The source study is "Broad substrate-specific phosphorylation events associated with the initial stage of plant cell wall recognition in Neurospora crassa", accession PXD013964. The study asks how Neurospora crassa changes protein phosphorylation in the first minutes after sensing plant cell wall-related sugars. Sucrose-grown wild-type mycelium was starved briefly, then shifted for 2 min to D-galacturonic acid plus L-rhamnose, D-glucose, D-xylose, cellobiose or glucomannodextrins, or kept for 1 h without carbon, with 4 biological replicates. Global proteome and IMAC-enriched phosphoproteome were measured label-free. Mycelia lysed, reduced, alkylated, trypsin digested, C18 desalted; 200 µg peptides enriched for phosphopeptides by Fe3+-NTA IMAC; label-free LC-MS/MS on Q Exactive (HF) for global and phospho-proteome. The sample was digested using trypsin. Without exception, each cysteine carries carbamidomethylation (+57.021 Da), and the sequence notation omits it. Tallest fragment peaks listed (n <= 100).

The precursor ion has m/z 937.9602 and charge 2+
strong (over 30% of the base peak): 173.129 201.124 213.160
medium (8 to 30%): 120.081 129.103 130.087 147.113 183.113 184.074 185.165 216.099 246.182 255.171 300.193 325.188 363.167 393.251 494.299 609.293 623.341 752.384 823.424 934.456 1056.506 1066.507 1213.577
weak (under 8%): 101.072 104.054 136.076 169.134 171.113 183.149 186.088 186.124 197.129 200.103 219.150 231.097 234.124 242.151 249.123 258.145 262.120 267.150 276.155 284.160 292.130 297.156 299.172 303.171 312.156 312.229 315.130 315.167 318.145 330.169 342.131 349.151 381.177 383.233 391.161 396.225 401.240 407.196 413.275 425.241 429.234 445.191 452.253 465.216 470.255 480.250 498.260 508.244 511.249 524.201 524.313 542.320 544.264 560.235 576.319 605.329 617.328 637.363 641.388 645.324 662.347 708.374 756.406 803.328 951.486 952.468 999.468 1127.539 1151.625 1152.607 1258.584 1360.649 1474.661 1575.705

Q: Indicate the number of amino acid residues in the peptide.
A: Length: 16 residues.

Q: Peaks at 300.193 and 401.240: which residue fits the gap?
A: Measured gap 101.047 versus residue mass 101.048: a match to threonine (T).

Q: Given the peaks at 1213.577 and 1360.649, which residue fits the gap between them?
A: Spacing 147.072 -> phenylalanine (F), residue mass 147.068.

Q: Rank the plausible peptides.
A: SLVTNFFDQAEETFVK
Confidence: confident

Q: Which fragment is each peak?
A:
201.124,b2
173.129,a2
213.160,int. LV
185.165,int. LV-CO
120.081,imm(F)
216.099,int. TN
494.299,y4
129.103,y1-H2O
147.113,y1
1066.507,y9
1213.577,y10
823.424,y7
300.193,b3
363.167,int. TNF
246.182,y2
752.384,y6
183.113,b2-H2O
393.251,y3
623.341,y5
130.087,y1-NH3
934.456,y8-NH3
383.233,b4-H2O
234.124,int. NF-CO
401.240,b4
951.486,y8
231.097,int. ET
1360.649,y11
101.072,imm(Q)
262.120,int. NF
297.156,int. VTN-H2O
315.167,int. VTN
498.260,b5-NH3
249.123,int. TF
391.161,int. FDQ
662.347,b6
200.103,int. QA
605.329,y5-H2O
645.324,b6-NH3
315.130,int. DQA

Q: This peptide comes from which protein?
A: Histidine phosphotransferase-1 (hpt-1, V5IQ72), residues 44 to 59.

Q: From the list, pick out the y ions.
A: y1, y2, y3, y4, y5, y6, y7, y8, y9, y10 and y11.

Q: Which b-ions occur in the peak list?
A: b2, b3, b4 and b6.